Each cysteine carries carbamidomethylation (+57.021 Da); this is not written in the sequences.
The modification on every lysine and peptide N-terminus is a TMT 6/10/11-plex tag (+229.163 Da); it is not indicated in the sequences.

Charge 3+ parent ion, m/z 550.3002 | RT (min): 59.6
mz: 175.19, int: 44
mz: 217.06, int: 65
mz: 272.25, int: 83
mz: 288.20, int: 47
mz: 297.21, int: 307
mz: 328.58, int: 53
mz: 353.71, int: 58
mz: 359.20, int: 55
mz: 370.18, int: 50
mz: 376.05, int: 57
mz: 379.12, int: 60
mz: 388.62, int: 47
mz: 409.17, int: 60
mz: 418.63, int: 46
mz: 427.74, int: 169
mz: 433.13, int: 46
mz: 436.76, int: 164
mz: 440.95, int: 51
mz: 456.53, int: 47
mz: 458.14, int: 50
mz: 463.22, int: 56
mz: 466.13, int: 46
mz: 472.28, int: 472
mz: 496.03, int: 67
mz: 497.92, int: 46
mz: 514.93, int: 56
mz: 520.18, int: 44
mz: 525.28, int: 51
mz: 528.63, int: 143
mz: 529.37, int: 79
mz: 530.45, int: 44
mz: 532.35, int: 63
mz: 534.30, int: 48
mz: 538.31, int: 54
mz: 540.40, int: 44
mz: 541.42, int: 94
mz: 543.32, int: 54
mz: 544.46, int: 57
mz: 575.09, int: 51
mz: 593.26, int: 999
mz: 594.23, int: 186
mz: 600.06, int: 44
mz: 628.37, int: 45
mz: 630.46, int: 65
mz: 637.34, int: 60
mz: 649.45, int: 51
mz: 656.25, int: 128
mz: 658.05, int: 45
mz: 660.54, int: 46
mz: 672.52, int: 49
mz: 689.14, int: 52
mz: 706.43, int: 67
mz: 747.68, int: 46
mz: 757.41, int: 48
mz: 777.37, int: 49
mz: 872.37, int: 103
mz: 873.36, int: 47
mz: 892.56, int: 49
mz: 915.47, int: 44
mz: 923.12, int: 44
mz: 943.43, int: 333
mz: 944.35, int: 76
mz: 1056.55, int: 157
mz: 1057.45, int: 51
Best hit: EPSLTDAIPSHPR
Confidence: 99%
Molecular formula: C69[13C]4H118N19[15N]O23
Calculated mass: 1647.8783 Da
Error: +0.3 ppm
Matched intensity: 65%
Bond coverage: 9 of 12
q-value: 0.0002
Source protein: Inositol polyphosphate 4-phosphatase type II (INPP4B, O15327)
Precursor neutral mass: 1647.879 Da
Identified fragments: y1 175.19; y2 or b3^2 272.25; y5^2 297.21; y6^2 353.71; b1 359.20; y3 409.17; b6-H2O^2 427.74; b6^2 436.76; b7^2 472.28; b3-H2O 525.28; b8^2 528.63; b3 543.32; y5 593.26; y5 iso1 594.23; b4 656.25; y6 706.43; b5 757.41; y7 777.37; b6 872.37; b6 iso1 873.36; b7 943.43; b7 iso1 944.35; b8 1056.55; b8 iso1 1057.45

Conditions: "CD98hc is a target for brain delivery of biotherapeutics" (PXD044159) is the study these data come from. The material is from Homo sapiens. The study engineers an Fc-based transport vehicle binding CD98hc (SLC3A2) to carry antibodies across the blood-brain barrier, and characterises its kinetics and biodistribution in knock-in mice and cynomolgus monkeys. These runs are TMT-multiplexed proteomics of isolated brain vessels (capillaries), likely used to profile membrane transporter targets such as CD98hc at the blood-brain barrier. The runs are two TMT sets, each split into 8 high-pH fractions. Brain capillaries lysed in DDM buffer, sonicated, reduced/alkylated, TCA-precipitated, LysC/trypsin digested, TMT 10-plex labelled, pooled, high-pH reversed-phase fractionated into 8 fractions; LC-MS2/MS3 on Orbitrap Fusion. The protease here was trypsin. How were the spectra acquired? On Orbitrap Fusion, using CID. Low-resolution MS/MS; allow 0.5 m/z on fragment masses.